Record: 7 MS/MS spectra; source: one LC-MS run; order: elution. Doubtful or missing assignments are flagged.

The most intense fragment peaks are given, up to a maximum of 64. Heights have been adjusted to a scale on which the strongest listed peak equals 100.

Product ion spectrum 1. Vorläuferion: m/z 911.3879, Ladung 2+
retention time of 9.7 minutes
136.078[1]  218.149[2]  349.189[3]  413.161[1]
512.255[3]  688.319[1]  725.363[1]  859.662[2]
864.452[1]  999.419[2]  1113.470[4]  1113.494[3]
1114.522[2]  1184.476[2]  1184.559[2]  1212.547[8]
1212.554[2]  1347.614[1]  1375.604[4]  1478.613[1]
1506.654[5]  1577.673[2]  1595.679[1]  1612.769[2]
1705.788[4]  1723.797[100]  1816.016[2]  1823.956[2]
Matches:
- [+42.0106]-S[+79.9663]TAEATREENVYMAK, 90%
- [+42.0106]-ST[+79.9663]AEATREENVYMAK, 5%
Too few site-determining ions to place the modification firmly.
Modified residues: acetylation on the N-terminus and phosphorylation on S1; Chemical formula: C72H117N20O31PS; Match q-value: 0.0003
Fragment ions for the first candidate:
136.078[1](immonium Y)  218.149[2](y2)  349.189[3](y3)  413.161[1](b4-H3PO4)
512.255[3](y4)  688.319[1](unassigned)  725.363[1](y6)  859.662[2](unassigned)
864.452[1](unassigned)  999.419[2](unassigned)  1113.470[4](b10-H3PO4)  1113.494[3](unassigned)
1114.522[2](unassigned)  1184.476[2](unassigned)  1184.559[2](unassigned)  1212.547[8](b11-H3PO4)
1212.554[2](unassigned)  1347.614[1](unassigned)  1375.604[4](b12-H3PO4)  1478.613[1](unassigned)
1506.654[5](b13-H3PO4)  1577.673[2](b14-H3PO4)  1595.679[1](unassigned)  1612.769[2](y14)
1705.788[4](unassigned)  1723.797[100](unassigned)  1816.016[2](unassigned)  1823.956[2](unassigned)

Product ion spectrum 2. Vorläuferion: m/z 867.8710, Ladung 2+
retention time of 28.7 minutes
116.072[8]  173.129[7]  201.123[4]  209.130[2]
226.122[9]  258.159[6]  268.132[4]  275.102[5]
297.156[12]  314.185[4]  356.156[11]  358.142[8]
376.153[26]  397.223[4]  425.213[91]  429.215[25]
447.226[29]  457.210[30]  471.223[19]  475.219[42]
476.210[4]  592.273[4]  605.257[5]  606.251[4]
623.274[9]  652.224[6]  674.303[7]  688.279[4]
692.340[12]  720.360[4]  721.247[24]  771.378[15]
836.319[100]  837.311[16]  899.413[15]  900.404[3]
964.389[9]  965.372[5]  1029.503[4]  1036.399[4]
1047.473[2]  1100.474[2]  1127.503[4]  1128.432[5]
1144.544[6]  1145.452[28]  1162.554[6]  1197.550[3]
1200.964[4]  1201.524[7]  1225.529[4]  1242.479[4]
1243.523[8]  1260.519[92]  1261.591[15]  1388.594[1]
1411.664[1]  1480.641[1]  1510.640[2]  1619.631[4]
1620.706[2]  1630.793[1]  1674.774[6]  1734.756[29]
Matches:
- [-17.0265]-QYTVPQAQPST[+79.9663]PSGNP, 75%
- [-17.0265]-QYTVPQAQPS[+79.9663]TPSGNP, 20%
Too few site-determining ions to place the modification firmly.
Fragment ions for the first candidate:
116.072[8](y1)  173.129[7](internal TV-CO)  201.123[4](internal TV)  209.130[2](unassigned)
226.122[9](unassigned)  258.159[6](unassigned)  268.132[4](unassigned)  275.102[5](b2)
297.156[12](internal PQA)  314.185[4](unassigned)  356.156[11](y4-H2O)  358.142[8](b3-H2O)
376.153[26](b3)  397.223[4](unassigned)  425.213[91](internal PQAQ)  429.215[25](unassigned)
447.226[29](a4)  457.210[30](b4-H2O)  471.223[19](y5)  475.219[42](b4)
476.210[4](unassigned)  592.273[4](unassigned)  605.257[5](unassigned)  606.251[4](unassigned)
623.274[9](unassigned)  652.224[6](y6)  674.303[7](unassigned)  688.279[4](unassigned)
692.340[12](unassigned)  720.360[4](unassigned)  721.247[24](y7-H2O)  771.378[15](b7)
836.319[100](y8)  837.311[16](unassigned)  899.413[15](b8)  900.404[3](unassigned)
964.389[9](y9)  965.372[5](unassigned)  1029.503[4](unassigned)  1036.399[4](unassigned)
1047.473[2](unassigned)  1100.474[2](unassigned)  1127.503[4](unassigned)  1128.432[5](unassigned)
1144.544[6](unassigned)  1145.452[28](y11-H2O)  1162.554[6](y12-H3PO4)  1197.550[3](unassigned)
1200.964[4](unassigned)  1201.524[7](unassigned)  1225.529[4](unassigned)  1242.479[4](unassigned)
1243.523[8](y12-NH3)  1260.519[92](y12)  1261.591[15](unassigned)  1388.594[1](unassigned)
1411.664[1](unassigned)  1480.641[1](unassigned)  1510.640[2](unassigned)  1619.631[4](unassigned)
1620.706[2](unassigned)  1630.793[1](unassigned)  1674.774[6](unassigned)  1734.756[29](unassigned)

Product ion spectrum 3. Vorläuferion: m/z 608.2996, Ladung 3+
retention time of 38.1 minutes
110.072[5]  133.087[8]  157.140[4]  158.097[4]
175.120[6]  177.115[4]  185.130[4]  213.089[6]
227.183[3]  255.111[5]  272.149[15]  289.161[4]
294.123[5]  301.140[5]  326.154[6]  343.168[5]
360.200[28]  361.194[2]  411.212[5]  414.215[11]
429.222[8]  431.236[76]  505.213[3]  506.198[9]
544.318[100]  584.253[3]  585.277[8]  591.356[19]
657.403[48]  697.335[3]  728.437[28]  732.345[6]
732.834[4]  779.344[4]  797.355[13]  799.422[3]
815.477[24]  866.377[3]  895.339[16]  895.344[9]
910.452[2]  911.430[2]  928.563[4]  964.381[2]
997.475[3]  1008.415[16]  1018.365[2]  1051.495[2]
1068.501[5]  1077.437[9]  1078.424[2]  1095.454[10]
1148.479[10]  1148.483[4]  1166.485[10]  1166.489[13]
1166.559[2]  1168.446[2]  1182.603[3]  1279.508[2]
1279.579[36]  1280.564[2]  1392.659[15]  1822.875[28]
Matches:
- KYHSS[+79.9663]PDISALIAANR, 65%
- KYHS[+79.9663]SPDISALIAANR, 30%
Too few site-determining ions to place the modification firmly.
Fragment ions for the first candidate:
110.072[5](immonium H)  133.087[8](unassigned)  157.140[4](unassigned)  158.097[4](unassigned)
175.120[6](y1)  177.115[4](unassigned)  185.130[4](internal AL)  213.089[6](internal PD)
227.183[3](unassigned)  255.111[5](unassigned)  272.149[15](unassigned)  289.161[4](y2)
294.123[5](unassigned)  301.140[5](unassigned)  326.154[6](unassigned)  343.168[5](y3-NH3)
360.200[28](y3)  361.194[2](unassigned)  411.212[5](b3-H2O)  414.215[11](y4-NH3)
429.222[8](b3)  431.236[76](y4)  505.213[3](unassigned)  506.198[9](unassigned)
544.318[100](y5)  584.253[3](unassigned)  585.277[8](b5-H3PO4)  591.356[19](unassigned)
657.403[48](y6)  697.335[3](unassigned)  728.437[28](y7)  732.345[6](b13++)
732.834[4](unassigned)  779.344[4](unassigned)  797.355[13](b7-H3PO4)  799.422[3](unassigned)
815.477[24](y8)  866.377[3](unassigned)  895.339[16](b7)  895.344[9](unassigned)
910.452[2](b8-H3PO4)  911.430[2](unassigned)  928.563[4](y9)  964.381[2](unassigned)
997.475[3](b9-H3PO4)  1008.415[16](b8)  1018.365[2](unassigned)  1051.495[2](unassigned)
1068.501[5](b10-H3PO4)  1077.437[9](b9-H2O)  1078.424[2](b9-NH3)  1095.454[10](b9)
1148.479[10](b10-H2O)  1148.483[4](unassigned)  1166.485[10](unassigned)  1166.489[13](b10)
1166.559[2](unassigned)  1168.446[2](unassigned)  1182.603[3](unassigned)  1279.508[2](unassigned)
1279.579[36](b11)  1280.564[2](unassigned)  1392.659[15](b12)  1822.875[28](parent)

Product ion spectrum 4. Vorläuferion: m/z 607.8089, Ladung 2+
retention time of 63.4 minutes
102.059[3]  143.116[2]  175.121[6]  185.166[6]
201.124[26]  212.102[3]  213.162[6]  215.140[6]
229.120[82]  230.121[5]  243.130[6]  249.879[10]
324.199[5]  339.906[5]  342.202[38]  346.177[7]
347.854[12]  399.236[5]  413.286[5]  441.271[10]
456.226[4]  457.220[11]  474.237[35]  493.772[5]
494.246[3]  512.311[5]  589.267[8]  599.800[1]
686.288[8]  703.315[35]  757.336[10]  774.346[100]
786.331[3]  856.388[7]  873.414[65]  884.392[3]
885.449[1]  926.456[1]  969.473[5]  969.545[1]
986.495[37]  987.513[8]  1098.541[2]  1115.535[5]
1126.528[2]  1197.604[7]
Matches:
- VEIVANDQGNR, 99%
Modified residues: none; Chemical formula: C49H83N17O19; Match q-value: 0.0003
Fragment ions:
102.059[3](unassigned)  143.116[2](unassigned)  175.121[6](y1)  185.166[6](unassigned)
201.124[26](a2)  212.102[3](unassigned)  213.162[6](unassigned)  215.140[6](unassigned)
229.120[82](b2)  230.121[5](unassigned)  243.130[6](unassigned)  249.879[10](unassigned)
324.199[5](unassigned)  339.906[5](unassigned)  342.202[38](b3)  346.177[7](y3)
347.854[12](unassigned)  399.236[5](unassigned)  413.286[5](unassigned)  441.271[10](b4)
456.226[4](y4-H2O)  457.220[11](y4-NH3)  474.237[35](y4)  493.772[5](unassigned)
494.246[3](unassigned)  512.311[5](b5)  589.267[8](y5)  599.800[1](unassigned)
686.288[8](y6-NH3)  703.315[35](y6)  757.336[10](y7-NH3)  774.346[100](y7)
786.331[3](unassigned)  856.388[7](y8-NH3)  873.414[65](y8)  884.392[3](unassigned)
885.449[1](unassigned)  926.456[1](b9)  969.473[5](y9-NH3)  969.545[1](unassigned)
986.495[37](y9)  987.513[8](unassigned)  1098.541[2](unassigned)  1115.535[5](y10)
1126.528[2](unassigned)  1197.604[7](unassigned)

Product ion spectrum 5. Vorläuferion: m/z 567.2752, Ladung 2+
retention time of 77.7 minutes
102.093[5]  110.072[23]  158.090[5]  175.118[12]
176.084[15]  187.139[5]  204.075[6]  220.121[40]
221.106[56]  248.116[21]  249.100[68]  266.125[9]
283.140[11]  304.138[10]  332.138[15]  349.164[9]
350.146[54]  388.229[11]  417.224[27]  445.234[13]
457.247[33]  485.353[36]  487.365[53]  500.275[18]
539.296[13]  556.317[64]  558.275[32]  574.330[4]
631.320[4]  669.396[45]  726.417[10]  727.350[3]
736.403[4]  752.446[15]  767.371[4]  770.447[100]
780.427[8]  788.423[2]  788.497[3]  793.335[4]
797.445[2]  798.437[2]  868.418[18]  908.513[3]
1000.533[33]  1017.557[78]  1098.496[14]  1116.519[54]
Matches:
- QHTLVS[+79.9663]GGVR, 99%
Modified residues: phosphorylation on S6; Chemical formula: C44H77N16O17P
Fragment ions:
102.093[5](unassigned)  110.072[23](immonium H)  158.090[5](y1-NH3)  175.118[12](y1)
176.084[15](unassigned)  187.139[5](unassigned)  204.075[6](unassigned)  220.121[40](unassigned)
221.106[56](unassigned)  248.116[21](b2-H2O)  249.100[68](b2-NH3)  266.125[9](b2)
283.140[11](unassigned)  304.138[10](unassigned)  332.138[15](unassigned)  349.164[9](b3-H2O)
350.146[54](b3-NH3)  388.229[11](y4)  417.224[27](unassigned)  445.234[13](unassigned)
457.247[33](y5-H3PO4)  485.353[36](unassigned)  487.365[53](unassigned)  500.275[18](unassigned)
539.296[13](unassigned)  556.317[64](y6-H3PO4)  558.275[32](parent-H2O++)  574.330[4](unassigned)
631.320[4](unassigned)  669.396[45](y7-H3PO4)  726.417[10](unassigned)  727.350[3](unassigned)
736.403[4](unassigned)  752.446[15](unassigned)  767.371[4](y7)  770.447[100](y8-H3PO4)
780.427[8](unassigned)  788.423[2](unassigned)  788.497[3](unassigned)  793.335[4](unassigned)
797.445[2](unassigned)  798.437[2](unassigned)  868.418[18](y8)  908.513[3](unassigned)
1000.533[33](unassigned)  1017.557[78](unassigned)  1098.496[14](unassigned)  1116.519[54](unassigned)

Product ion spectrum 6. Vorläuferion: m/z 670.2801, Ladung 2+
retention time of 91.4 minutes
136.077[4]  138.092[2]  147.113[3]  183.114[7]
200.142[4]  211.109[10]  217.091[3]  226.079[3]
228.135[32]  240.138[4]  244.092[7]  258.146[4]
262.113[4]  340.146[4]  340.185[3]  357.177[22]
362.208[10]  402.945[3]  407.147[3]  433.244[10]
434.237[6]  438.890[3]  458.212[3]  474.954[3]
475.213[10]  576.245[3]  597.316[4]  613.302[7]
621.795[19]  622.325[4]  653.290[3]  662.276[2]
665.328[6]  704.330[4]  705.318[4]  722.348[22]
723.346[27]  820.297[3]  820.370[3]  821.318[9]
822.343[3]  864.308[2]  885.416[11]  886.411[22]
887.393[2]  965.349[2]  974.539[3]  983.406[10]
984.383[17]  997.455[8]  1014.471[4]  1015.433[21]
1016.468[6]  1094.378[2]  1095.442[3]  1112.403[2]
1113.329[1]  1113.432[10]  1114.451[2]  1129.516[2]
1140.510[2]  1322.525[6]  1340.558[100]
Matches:
- LNEYGS[+79.9663]YASQK, 99%
Modified residues: phosphorylation on S6; Chemical formula: C55H83N14O23P
Fragment ions:
136.077[4](immonium Y)  138.092[2](unassigned)  147.113[3](y1)  183.114[7](unassigned)
200.142[4](a2)  211.109[10](b2-NH3)  217.091[3](unassigned)  226.079[3](unassigned)
228.135[32](b2)  240.138[4](unassigned)  244.092[7](unassigned)  258.146[4](y2-NH3)
262.113[4](unassigned)  340.146[4](b3-NH3)  340.185[3](unassigned)  357.177[22](b3)
362.208[10](y3)  402.945[3](unassigned)  407.147[3](unassigned)  433.244[10](y4)
434.237[6](unassigned)  438.890[3](unassigned)  458.212[3](unassigned)  474.954[3](unassigned)
475.213[10](unassigned)  576.245[3](unassigned)  597.316[4](unassigned)  613.302[7](unassigned)
621.795[19](unassigned)  622.325[4](unassigned)  653.290[3](unassigned)  662.276[2](unassigned)
665.328[6](y6-H3PO4)  704.330[4](unassigned)  705.318[4](unassigned)  722.348[22](y7-H3PO4)
723.346[27](unassigned)  820.297[3](unassigned)  820.370[3](unassigned)  821.318[9](unassigned)
822.343[3](unassigned)  864.308[2](unassigned)  885.416[11](y8-H3PO4)  886.411[22](unassigned)
887.393[2](unassigned)  965.349[2](unassigned)  974.539[3](unassigned)  983.406[10](y8)
984.383[17](unassigned)  997.455[8](unassigned)  1014.471[4](y9-H3PO4)  1015.433[21](unassigned)
1016.468[6](unassigned)  1094.378[2](unassigned)  1095.442[3](unassigned)  1112.403[2](unassigned)
1113.329[1](unassigned)  1113.432[10](unassigned)  1114.451[2](unassigned)  1129.516[2](unassigned)
1140.510[2](unassigned)  1322.525[6](unassigned)  1340.558[100](unassigned)

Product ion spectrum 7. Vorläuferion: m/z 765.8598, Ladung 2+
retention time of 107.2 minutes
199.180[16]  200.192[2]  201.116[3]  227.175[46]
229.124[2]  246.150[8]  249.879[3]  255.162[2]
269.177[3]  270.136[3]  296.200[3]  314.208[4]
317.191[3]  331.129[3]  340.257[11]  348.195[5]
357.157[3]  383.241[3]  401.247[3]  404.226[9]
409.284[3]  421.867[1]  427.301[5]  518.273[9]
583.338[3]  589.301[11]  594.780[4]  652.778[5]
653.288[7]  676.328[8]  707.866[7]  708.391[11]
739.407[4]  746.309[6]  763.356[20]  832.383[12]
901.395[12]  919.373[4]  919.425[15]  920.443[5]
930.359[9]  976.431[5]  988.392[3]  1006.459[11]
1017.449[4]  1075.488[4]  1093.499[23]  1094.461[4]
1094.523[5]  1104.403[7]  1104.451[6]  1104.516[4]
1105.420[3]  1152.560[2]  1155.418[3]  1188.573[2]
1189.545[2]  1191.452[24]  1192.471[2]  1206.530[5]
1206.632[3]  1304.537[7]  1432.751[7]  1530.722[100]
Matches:
- LLLSSSS[+79.9663]SSANSAAR, 95%
Modified residues: phosphorylation on S7; Chemical formula: C58H104N19O27P; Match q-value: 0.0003
Fragment ions:
199.180[16](a2)  200.192[2](unassigned)  201.116[3](unassigned)  227.175[46](b2)
229.124[2](y2-NH3)  246.150[8](y2)  249.879[3](unassigned)  255.162[2](unassigned)
269.177[3](unassigned)  270.136[3](unassigned)  296.200[3](unassigned)  314.208[4](unassigned)
317.191[3](y3)  331.129[3](unassigned)  340.257[11](b3)  348.195[5](unassigned)
357.157[3](unassigned)  383.241[3](unassigned)  401.247[3](unassigned)  404.226[9](y4)
409.284[3](b4-H2O)  421.867[1](unassigned)  427.301[5](unassigned)  518.273[9](y5)
583.338[3](b6-H2O)  589.301[11](y6)  594.780[4](unassigned)  652.778[5](y13++)
653.288[7](unassigned)  676.328[8](y7)  707.866[7](unassigned)  708.391[11](unassigned)
739.407[4](unassigned)  746.309[6](unassigned)  763.356[20](y8)  832.383[12](y9-H3PO4)
901.395[12](unassigned)  919.373[4](unassigned)  919.425[15](y10-H3PO4)  920.443[5](unassigned)
930.359[9](y9)  976.431[5](unassigned)  988.392[3](unassigned)  1006.459[11](y11-H3PO4)
1017.449[4](unassigned)  1075.488[4](unassigned)  1093.499[23](y12-H3PO4)  1094.461[4](unassigned)
1094.523[5](unassigned)  1104.403[7](unassigned)  1104.451[6](y11)  1104.516[4](unassigned)
1105.420[3](unassigned)  1152.560[2](unassigned)  1155.418[3](unassigned)  1188.573[2](unassigned)
1189.545[2](unassigned)  1191.452[24](y12)  1192.471[2](unassigned)  1206.530[5](unassigned)
1206.632[3](unassigned)  1304.537[7](y13)  1432.751[7](unassigned)  1530.722[100](unassigned)

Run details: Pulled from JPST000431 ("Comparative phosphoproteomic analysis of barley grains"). The sample: organism: Hordeum vulgare; material: seed embryo; extract: phosphopeptide enrichment (HAMMOC). Protease used: trypsin. Acquisition instrument: TripleTOF 5600.